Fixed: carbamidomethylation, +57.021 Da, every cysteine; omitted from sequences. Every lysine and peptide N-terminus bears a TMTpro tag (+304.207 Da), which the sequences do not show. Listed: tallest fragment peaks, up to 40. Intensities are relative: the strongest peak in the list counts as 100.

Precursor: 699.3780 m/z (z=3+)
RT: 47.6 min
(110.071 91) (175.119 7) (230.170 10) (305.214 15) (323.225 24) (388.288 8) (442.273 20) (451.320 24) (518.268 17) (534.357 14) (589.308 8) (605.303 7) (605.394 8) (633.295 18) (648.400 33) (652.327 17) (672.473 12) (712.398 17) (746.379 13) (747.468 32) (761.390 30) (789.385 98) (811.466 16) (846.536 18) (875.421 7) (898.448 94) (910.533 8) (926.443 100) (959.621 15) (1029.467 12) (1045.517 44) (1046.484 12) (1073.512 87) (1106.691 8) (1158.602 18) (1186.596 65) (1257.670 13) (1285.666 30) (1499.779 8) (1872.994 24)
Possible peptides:
- EW(+31.99)HHFLVVNM(+15.99)K: 0.90
Modified residues: dioxidation on W2 and oxidation on M10; Theoretical neutral mass: 2095.1170 Da; Precursor mass error: -2.3 ppm; Matched intensity: 80%; Cleavages seen: 8 of 10; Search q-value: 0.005; Measured neutral mass: 2095.112 Da
Peak assignments: {"immonium H": 110.071, "intact tag": 305.214, "y1": 451.320, "y2-64": 534.357, "y3-64": 648.400, "b2": 652.327, "y3": 712.398, "y4-64": 747.468, "a3": 761.390, "b3": 789.385, "y4": 811.466, "y5-64": 846.536, "a4": 898.448, "y5": 910.533, "b4": 926.443, "y6-64": 959.621, "a5": 1045.517, "b5": 1073.512, "y7-64": 1106.691, "a6": 1158.602, "b6": 1186.596, "a7": 1257.670, "b7": 1285.666}

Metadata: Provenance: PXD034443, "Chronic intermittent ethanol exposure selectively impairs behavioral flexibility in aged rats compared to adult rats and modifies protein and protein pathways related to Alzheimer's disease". Source organism: Rattus norvegicus. Recorded for this sample: material: hippocampus; time: aged (70 weeks old at start); tmt mix: ethanol gavage and water gavage rats; fraction: 18. The digest was prepared with trypsin. These spectra were measured on Q Exactive HF.